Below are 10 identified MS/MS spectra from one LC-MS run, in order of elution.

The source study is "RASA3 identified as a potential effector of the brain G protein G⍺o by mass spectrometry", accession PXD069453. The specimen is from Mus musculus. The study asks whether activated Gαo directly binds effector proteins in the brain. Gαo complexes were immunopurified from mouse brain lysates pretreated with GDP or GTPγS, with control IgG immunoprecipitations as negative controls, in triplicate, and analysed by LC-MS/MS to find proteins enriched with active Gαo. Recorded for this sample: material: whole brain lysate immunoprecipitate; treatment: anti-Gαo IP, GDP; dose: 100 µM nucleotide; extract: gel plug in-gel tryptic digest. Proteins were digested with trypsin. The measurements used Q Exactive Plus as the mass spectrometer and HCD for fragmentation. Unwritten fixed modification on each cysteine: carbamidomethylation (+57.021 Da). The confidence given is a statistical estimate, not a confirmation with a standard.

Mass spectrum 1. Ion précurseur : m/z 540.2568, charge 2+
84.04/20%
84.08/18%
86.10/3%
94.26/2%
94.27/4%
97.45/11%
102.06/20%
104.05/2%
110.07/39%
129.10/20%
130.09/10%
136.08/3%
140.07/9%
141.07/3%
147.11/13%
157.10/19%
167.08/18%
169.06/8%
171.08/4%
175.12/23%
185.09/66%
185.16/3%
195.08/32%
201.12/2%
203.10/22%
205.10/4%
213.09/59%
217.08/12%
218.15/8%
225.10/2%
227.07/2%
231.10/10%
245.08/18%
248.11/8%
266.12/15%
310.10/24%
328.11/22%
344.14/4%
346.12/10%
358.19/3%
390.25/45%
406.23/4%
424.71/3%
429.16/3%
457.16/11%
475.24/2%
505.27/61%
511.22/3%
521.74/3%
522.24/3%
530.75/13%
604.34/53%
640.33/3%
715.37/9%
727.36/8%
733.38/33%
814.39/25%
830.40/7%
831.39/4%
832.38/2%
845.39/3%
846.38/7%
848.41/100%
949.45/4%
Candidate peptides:
1. AGHSSAYSTAK (very likely, 90%)
Formula: C45H70N14O17
Backbone bonds with an ion: 7 of 10
Order not shown by the fragments: A1-H3, S8-T9
Fragment ions: 147.11 y1, 218.15 y2, 406.23 y4, 640.33 y6, 727.36 y7, 814.39 y8, 266.12 b3, 511.22 b6, 129.10 y1-H2O, 130.09 y1-NH3, 201.12 y2-NH3, 248.11 b3-H2O, 84.08 immonium K-NH3, 110.07 immonium H, 136.08 immonium Y

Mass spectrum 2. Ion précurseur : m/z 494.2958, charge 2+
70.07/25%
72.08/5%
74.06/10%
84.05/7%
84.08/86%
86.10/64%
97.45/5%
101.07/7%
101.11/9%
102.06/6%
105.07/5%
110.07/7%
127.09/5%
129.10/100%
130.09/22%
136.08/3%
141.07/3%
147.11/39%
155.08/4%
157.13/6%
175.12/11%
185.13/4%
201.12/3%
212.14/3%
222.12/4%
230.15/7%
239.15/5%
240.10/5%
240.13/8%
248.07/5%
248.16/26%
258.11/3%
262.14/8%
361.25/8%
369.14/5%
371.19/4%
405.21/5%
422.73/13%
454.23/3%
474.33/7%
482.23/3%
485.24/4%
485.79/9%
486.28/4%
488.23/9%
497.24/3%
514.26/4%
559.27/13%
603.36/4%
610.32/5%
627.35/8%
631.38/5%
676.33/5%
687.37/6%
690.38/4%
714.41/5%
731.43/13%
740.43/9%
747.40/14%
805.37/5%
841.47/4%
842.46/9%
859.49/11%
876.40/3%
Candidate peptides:
1. KQQEILTK (near certain, 99%)
Formula: C43H78N12O14
Backbone bonds with an ion: 7 of 7
Order not shown by the fragments: none
Fragment ions: 147.11 y1, 248.16 y2, 361.25 y3, 474.33 y4, 603.36 y5, 731.43 y6, 859.49 y7, 514.26 b4, 627.35 b5, 740.43 b6, 841.47 b7, 129.10 y1-H2O, 130.09 y1-NH3, 230.15 y2-H2O, 714.41 y6-NH3, 842.46 y7-NH3, 239.15 b2-H2O, 240.13 b2-NH3, 497.24 b4-NH3, 610.32 b5-NH3, 101.11 a1, 485.79 parent-NH3++, 371.19 internal QEI, 74.06 immonium T, 84.05 immonium E-H2O, 84.08 immonium K-NH3, 86.10 immonium L/I, 101.07 immonium Q, 102.06 immonium E

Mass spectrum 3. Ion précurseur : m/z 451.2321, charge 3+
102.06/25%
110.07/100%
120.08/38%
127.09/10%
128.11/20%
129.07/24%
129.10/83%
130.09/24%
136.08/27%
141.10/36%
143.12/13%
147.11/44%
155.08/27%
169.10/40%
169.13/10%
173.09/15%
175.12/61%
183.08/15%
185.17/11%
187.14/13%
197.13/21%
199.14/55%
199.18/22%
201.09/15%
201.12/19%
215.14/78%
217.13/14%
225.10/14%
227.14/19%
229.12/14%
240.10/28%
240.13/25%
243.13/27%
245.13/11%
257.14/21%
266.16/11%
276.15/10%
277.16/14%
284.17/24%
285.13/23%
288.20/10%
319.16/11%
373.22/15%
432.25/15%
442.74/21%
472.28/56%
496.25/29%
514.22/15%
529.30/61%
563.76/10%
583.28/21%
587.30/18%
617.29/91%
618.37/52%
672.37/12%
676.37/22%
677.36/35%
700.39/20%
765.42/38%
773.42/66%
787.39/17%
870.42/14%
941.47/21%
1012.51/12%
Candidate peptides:
1. LEPAASSLSPDHK (near certain, 99%)
Formula: C58H94N16O21
Backbone bonds with an ion: 8 of 12
Taxon: Mus musculus
Order not shown by the fragments: L1-E2, S6-L8, P10-D11
Fragment ions: 147.11 y1, 284.17 y2, 496.25 y4, 583.28 y5, 870.42 y8, 941.47 y9, 1012.51 y10, 243.13 b2, 129.10 y1-H2O, 130.09 y1-NH3, 266.16 y2-H2O, 215.14 a2, 240.13 internal PAA, 102.06 immonium E, 110.07 immonium H

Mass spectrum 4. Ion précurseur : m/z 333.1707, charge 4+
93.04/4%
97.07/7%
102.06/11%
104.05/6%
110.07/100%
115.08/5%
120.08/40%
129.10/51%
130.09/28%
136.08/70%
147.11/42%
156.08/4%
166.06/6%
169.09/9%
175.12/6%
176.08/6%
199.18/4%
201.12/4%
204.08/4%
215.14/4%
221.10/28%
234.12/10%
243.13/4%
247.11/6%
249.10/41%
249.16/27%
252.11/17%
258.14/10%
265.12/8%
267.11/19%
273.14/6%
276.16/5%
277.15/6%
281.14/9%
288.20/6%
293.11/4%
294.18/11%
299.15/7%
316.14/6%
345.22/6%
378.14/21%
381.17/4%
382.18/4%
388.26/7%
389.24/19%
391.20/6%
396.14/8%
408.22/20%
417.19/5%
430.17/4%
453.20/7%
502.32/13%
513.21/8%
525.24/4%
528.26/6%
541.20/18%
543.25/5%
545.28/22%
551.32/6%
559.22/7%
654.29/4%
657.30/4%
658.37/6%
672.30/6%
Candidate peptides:
1. LEHEYIHNFK (near certain, 99%)
Formula: C62H88N16O17
Backbone bonds with an ion: 6 of 9
Order not shown by the fragments: L1-E2, H3-Y5
Fragment ions: 147.11 y1, 294.18 y2, 408.22 y3, 545.28 y4, 273.14 y4++, 658.37 y5, 243.13 b2, 672.30 b5, 129.10 y1-H2O, 130.09 y1-NH3, 277.15 y2-NH3, 391.20 y3-NH3, 528.26 y4-NH3, 654.29 b5-H2O, 215.14 a2, 249.10 internal EH-H2O, 252.11 internal HN, 265.12 internal EY-CO, 267.11 internal EH, 293.11 internal EY, 430.17 internal HEY, 543.25 internal HEYI, 559.22 internal EHEY, 102.06 immonium E, 110.07 immonium H, 120.08 immonium F, 136.08 immonium Y

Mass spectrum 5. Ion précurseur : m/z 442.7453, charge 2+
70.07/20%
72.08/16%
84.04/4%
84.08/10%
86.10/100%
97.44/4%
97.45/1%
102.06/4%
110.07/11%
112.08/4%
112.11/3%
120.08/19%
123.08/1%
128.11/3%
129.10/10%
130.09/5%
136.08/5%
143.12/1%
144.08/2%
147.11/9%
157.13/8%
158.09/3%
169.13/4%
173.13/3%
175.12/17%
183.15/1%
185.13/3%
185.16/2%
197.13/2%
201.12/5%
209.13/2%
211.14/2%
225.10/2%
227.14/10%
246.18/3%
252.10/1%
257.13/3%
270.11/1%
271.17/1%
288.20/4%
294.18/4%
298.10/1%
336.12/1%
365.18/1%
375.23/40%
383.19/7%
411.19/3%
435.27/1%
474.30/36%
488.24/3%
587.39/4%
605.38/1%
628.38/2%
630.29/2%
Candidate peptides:
1. [Gln->pyro-Glu]-QDALVSLR (near certain, 99%)
Formula: C38H65N11O13
Backbone bonds with an ion: 5 of 7
Taxon: Mus musculus
Order not shown by the fragments: Q1-A3
Fragment ions: 175.12 y1, 288.20 y2, 375.23 y3, 474.30 y4, 587.39 y5, 298.10 b3, 411.19 b4, 158.09 y1-NH3, 271.17 y2-NH3, 84.04 a1, 270.11 a3, 383.19 a4, 157.13 internal AL-CO, 173.13 internal SL-CO, 185.13 internal AL, 201.12 internal SL, 72.08 immonium V, 86.10 immonium L/I

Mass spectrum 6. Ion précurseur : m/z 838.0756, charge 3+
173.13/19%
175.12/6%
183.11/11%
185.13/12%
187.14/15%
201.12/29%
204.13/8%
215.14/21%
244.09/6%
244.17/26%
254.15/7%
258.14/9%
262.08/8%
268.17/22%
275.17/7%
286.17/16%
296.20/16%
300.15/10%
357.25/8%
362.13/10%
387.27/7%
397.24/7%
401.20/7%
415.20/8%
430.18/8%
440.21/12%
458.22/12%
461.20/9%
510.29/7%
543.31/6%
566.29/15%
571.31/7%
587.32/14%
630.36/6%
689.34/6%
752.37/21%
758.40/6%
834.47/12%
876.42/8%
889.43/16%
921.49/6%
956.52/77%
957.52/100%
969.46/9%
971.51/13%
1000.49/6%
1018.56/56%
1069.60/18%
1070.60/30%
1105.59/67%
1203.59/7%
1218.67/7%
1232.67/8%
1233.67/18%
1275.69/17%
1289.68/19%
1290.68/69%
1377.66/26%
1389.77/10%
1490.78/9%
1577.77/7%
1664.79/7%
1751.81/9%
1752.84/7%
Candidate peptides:
1. VTITCSVSSSISSSNLHWYQQK (near certain, 99%)
Formula: C108H170N30O37S
Backbone bonds with an ion: 11 of 21
Taxon: Mus musculus
Order not shown by the fragments: V1-T2, I3-C5, S6-V7, S10-I11, S14-L16, Y19-Q20, Q21-K22
Fragment ions: 275.17 y2, 566.29 y4, 752.37 y5, 889.43 y6, 1203.59 y9, 1377.66 y11, 689.34 y11++, 1577.77 y13, 1664.79 y14, 1751.81 y15, 876.42 y15++, 969.46 y17++, 201.12 b2, 258.14 y2-NH3, 183.11 b2-H2O, 296.20 b3-H2O, 397.24 b4-H2O, 173.13 a2

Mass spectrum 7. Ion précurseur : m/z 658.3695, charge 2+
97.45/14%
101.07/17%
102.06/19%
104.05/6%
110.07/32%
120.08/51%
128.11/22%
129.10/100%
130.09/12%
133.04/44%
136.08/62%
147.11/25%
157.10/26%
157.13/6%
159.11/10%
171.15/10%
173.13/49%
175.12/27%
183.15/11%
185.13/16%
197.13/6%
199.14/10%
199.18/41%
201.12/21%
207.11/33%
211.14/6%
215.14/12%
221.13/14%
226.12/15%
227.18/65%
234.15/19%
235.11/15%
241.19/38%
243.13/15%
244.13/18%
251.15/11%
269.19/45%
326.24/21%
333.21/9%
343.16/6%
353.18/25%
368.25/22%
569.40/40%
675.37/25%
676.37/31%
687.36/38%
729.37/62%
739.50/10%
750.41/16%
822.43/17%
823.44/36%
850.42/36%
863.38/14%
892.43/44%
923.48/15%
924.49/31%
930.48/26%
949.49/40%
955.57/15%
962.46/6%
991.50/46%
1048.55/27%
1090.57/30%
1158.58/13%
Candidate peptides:
1. SLCSEAVPLLVK (very likely, 90%)
Formula: C58H102N14O18S
Backbone bonds with an ion: 5 of 11
Taxon: Mus musculus
Order not shown by the fragments: S1-L2, S4-E5, A6-V7, P8-V11
Fragment ions: 147.11 y1, 569.40 y5, 739.50 y7, 955.57 y9, 201.12 b2, 129.10 y1-H2O, 130.09 y1-NH3, 173.13 a2, 102.06 immonium E, 133.04 immonium C(cam)

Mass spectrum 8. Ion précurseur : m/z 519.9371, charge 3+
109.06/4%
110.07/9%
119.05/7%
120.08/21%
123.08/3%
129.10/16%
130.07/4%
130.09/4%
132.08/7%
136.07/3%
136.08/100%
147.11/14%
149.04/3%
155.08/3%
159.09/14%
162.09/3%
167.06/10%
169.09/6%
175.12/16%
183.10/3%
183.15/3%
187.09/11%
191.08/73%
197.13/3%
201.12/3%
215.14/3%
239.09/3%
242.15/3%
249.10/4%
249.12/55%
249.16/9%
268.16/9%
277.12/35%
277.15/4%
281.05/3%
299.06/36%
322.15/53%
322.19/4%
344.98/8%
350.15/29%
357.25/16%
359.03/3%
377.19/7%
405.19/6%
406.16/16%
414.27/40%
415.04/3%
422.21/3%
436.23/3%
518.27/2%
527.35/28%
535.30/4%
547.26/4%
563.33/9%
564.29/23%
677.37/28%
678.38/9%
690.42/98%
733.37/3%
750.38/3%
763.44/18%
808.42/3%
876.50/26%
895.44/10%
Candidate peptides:
1. QHGVLQSMLQNFR (near certain, 99%)
Formula: C67H108N22O19S
Backbone bonds with an ion: 9 of 12
Taxon: Mus musculus
Order not shown by the fragments: Q1-V4
Fragment ions: 175.12 y1, 322.19 y2, 436.23 y3, 564.29 y4, 677.37 y5, 808.42 y6, 895.44 y7, 422.21 b4, 535.30 b5, 750.38 b7, 547.26 y4-NH3, 249.10 b2-NH3, 405.19 b4-NH3, 518.27 b5-NH3, 733.37 b7-NH3, 110.07 immonium H, 120.08 immonium F

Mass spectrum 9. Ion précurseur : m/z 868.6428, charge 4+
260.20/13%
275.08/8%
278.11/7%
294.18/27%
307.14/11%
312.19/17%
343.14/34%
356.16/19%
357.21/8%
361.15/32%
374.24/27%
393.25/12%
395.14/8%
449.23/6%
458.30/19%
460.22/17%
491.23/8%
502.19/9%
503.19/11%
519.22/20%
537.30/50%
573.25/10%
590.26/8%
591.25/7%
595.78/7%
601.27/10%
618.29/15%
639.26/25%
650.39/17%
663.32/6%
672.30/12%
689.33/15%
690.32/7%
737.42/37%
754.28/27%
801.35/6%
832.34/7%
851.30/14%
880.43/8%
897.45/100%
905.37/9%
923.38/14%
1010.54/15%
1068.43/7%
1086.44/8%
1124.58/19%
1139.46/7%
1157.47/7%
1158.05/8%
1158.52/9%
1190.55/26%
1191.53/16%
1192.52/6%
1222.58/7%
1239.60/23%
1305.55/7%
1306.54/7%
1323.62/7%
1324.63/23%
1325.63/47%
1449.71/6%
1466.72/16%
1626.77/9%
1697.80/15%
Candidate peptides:
1. SSWVMTCAYAPSGNYVACGGLDNICSIYNLK (near certain, 99%)
Formula: C150H227N39O48S4
Backbone bonds with an ion: 18 of 30
Order not shown by the fragments: S1-W3, T6-A8, P11-V16, G19-L21, L30-K31
Fragment ions: 260.20 y2, 374.24 y3, 537.30 y4, 650.39 y5, 737.42 y6, 897.45 y7, 449.23 y7++, 1010.54 y8, 1124.58 y9, 1239.60 y10, 1466.72 y13, 1626.77 y14, 1697.80 y15, 1158.05 y21++, 361.15 b3, 460.22 b4, 591.25 b5, 923.38 b8, 1086.44 b9, 1157.47 b10, 357.21 y3-NH3, 880.43 y7-NH3, 1222.58 y10-NH3, 1449.71 y13-NH3, 343.14 b3-H2O, 573.25 b5-H2O, 905.37 b8-H2O, 1068.43 b9-H2O, 1139.46 b10-H2O, 275.08 internal CGG, 278.11 internal NY, 356.16 internal PSGN, 395.14 internal CAY, 503.19 internal DNIC, 519.22 internal PSGNY, 618.29 internal PSGNYV

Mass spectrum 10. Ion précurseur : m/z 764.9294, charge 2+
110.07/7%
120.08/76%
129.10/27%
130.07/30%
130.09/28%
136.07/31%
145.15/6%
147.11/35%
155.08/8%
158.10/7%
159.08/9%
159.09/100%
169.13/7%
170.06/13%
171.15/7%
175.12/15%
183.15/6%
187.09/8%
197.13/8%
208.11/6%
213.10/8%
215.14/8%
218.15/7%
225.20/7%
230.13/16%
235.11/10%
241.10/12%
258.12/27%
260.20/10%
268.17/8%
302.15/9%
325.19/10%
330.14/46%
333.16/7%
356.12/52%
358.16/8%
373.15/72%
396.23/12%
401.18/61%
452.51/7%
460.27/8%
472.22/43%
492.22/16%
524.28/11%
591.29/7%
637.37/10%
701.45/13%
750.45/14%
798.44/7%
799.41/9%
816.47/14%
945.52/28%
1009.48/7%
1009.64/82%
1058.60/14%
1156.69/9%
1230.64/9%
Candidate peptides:
1. WADFPGLQQLLLK (very likely, 90%)
Formula: C74H113N17O18
Backbone bonds with an ion: 5 of 12
Taxon: Mus musculus
Order not shown by the fragments: W1-A2, P5-L11
Fragment ions: 147.11 y1, 260.20 y2, 1009.64 y9, 258.12 b2, 373.15 b3, 129.10 y1-H2O, 130.09 y1-NH3, 230.13 a2, 155.08 internal PG, 268.17 internal PGL, 302.15 internal FPG, 396.23 internal PGLQ, 524.28 internal PGLQQ, 637.37 internal PGLQQL, 120.08 immonium F, 159.09 immonium W